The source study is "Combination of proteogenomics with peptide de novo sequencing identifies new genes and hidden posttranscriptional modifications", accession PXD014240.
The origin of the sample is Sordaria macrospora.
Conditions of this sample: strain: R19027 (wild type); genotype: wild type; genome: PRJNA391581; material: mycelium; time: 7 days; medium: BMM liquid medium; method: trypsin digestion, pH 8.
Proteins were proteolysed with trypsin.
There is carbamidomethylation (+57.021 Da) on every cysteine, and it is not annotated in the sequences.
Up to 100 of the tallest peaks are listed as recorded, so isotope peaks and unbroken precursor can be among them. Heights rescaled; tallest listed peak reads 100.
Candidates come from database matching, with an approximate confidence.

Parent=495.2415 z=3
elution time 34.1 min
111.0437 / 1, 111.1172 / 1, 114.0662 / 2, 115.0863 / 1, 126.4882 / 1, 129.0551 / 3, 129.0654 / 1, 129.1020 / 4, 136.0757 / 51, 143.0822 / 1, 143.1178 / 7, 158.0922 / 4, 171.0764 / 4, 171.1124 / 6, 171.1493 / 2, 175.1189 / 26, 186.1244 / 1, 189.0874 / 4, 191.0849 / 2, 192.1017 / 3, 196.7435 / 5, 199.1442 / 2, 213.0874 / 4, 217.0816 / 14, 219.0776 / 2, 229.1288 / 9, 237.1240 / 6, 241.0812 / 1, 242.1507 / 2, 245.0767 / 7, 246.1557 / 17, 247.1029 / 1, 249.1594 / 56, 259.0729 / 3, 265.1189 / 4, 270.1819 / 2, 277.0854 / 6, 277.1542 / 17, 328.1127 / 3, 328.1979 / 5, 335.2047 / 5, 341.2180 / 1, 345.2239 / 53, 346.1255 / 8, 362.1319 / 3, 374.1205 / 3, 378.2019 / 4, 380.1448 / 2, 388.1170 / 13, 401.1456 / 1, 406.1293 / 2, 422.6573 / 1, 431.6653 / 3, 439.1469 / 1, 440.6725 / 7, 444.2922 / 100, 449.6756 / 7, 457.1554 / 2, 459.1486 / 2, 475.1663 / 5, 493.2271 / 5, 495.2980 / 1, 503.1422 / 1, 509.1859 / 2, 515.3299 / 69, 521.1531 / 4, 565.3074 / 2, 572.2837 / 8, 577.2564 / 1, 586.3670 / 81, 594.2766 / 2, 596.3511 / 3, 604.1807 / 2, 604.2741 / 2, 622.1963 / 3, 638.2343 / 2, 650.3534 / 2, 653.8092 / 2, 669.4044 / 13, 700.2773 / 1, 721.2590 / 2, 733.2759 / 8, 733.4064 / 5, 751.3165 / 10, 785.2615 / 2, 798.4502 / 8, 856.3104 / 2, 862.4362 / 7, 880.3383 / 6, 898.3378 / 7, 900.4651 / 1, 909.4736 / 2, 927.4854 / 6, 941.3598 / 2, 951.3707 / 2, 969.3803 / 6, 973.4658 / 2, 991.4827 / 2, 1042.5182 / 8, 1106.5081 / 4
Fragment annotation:
| m/z | ion |
|---|---|
| 175.12 | y1 |
| 246.16 | y2 |
| 345.22 | y3 |
| 444.29 | y4 |
| 515.33 | y5 |
| 586.37 | y6 |
| 733.41 | y7 |
| 862.44 | y8 |
| 991.48 | y9 |
| 1106.51 | y10 |
| 604.27 | y11^2 |
| 277.15 | b2 |
| 378.20 | b3 |
| 493.23 | b4 |
| 751.32 | b6 |
| 898.34 | b7 |
| 969.38 | b8 |
| 158.09 | y1-NH3 |
| 229.13 | y2-NH3 |
| 328.20 | y3-NH3 |
| 669.40 | y7-CH4SO |
| 798.45 | y8-CH4SO |
| 927.49 | y9-CH4SO |
| 973.47 | y9-H2O |
| 1042.52 | y10-CH4SO |
| 572.28 | y11-CH4SO^2 |
| 880.34 | b7-H2O |
| 951.37 | b8-H2O |
| 249.16 | a2 |
| 115.09 | internal-AA-CO |
| 143.08 | internal-AA |
| 143.12 | internal-AV-CO |
| 171.11 | internal-AV |
| 171.15 | internal-VV-CO |
| 189.09 | internal-TD-CO |
| 191.08 | internal-M[Oxidation]A-CO |
| 199.14 | internal-VV |
| 217.08 | internal-TD |
| 219.08 | internal-M[Oxidation]A |
| 237.12 | internal-YT-CO |
| 242.15 | internal-AAV |
| 245.08 | internal-DE |
| 259.07 | internal-EM[Oxidation]-H2O |
| 265.12 | internal-YT |
| 270.18 | internal-AVV |
| 277.09 | internal-EM[Oxidation] |
| 328.11 | internal-TDE-H2O |
| 341.22 | internal-AAVV |
| 346.13 | internal-TDE |
| 362.13 | internal-YTD-H2O |
| 374.12 | internal-DEE |
| 380.14 | internal-YTD |
| 388.12 | internal-EEM[Oxidation]-H2O |
| 406.13 | internal-EEM[Oxidation] |
| 475.17 | internal-TDEE |
| 509.19 | internal-YTDE |
| 521.15 | internal-DEEM[Oxidation] |
| 136.08 | immonium Y |
Call: IYTDEEM[Oxidation]AAVVAR (99%)
Chemical formula: C63H102N16O23S | Theoretical neutral mass: 1482.7024 Da | Precursor mass error: +0.2 ppm | Share of listed intensity explained: 87% | Bond coverage: 11 of 12 | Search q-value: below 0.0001 | Protein match: Proteasome subunit alpha type (SMACR_01694, A0A8S9A458) | Taxon: Sordaria macrospora | Measured neutral mass: 1482.703 Da | Stretches of unproven order: I1-Y2